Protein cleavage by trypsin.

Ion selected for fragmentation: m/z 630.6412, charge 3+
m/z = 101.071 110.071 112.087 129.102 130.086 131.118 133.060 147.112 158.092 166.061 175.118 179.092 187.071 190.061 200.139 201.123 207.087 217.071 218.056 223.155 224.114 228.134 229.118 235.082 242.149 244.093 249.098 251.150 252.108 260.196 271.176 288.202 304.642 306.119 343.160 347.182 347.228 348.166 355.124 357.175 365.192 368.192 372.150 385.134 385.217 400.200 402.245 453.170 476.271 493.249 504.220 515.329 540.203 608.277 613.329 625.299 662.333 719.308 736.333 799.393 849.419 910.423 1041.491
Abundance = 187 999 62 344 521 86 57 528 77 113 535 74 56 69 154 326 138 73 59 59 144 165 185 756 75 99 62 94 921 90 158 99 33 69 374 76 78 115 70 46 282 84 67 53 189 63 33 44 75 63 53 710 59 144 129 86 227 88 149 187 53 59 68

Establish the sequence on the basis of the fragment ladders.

The 3+ precursor ion, m/z 630.6412, has neutral mass 1888.902 Da.

y ions: C-terminus first, starting mass water plus a proton (19.018):
y1 147.112: +128.094 = K
y2 260.196: +113.084 = L/I
y3 347.228: +87.032 = S
y4 476.271: +129.043 = E
y? 662.333: +186.062 = a gap (could be W, or A + D, or E + G, in either order)
y? 799.393: +137.060 = H
y? 1041.491: +242.098 = a gap (could be N + Q, in either order)
Last y ion to MH+: 848.42 = an open gap

b series read N-terminus first; origin at a proton (1.007):
b2 252.108: +251.101 = a gap (could be H + N, in either order)
b3 365.192: +113.084 = L/I
b4 493.249: +128.057 = Q
b5 608.277: +115.028 = D
b6 736.333: +128.056 = Q
b7 849.419: +113.086 = L/I

From these steps alone: [251.101 Da]LQDQL[242.098 Da]H[186.062 Da]ESLK. Any L could be I.

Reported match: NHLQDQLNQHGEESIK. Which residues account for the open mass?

- NH: calculated 251.102, observed 251.101
- NQ: calculated 242.102, observed 242.098
- GE: calculated 186.064, observed 186.062
Its calculated mass is 1888.903 Da, and the precursor gives 1888.902.

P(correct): 0.99
Interpreted peaks: Imm-Q (101.071); Imm-H (110.071); y1-H2O (129.102); y1-NH3 (130.086); y1 (147.112); internal GE (187.071); internal LN-CO (200.139); internal SI (201.123); internal HL-CO (223.155); a2 (224.114); internal LN (228.134); b2-NH3 (235.082); internal LQ (242.149); internal QD (244.093); internal HL (251.150); b2 (252.108); y2 (260.196); b5++ (304.642); b3-H2O (347.182); y3 (347.228); b3-NH3 (348.166); internal LQD (357.175); b3 (365.192); internal QDQ (372.150); y7++ (400.200); internal HGEE (453.170); y4 (476.271); b4 (493.249); b5 (608.277); y6 (662.333); b6-NH3 (719.308); b6 (736.333); y7 (799.393); b7 (849.419); y8-NH3 (910.423); y9 (1041.491)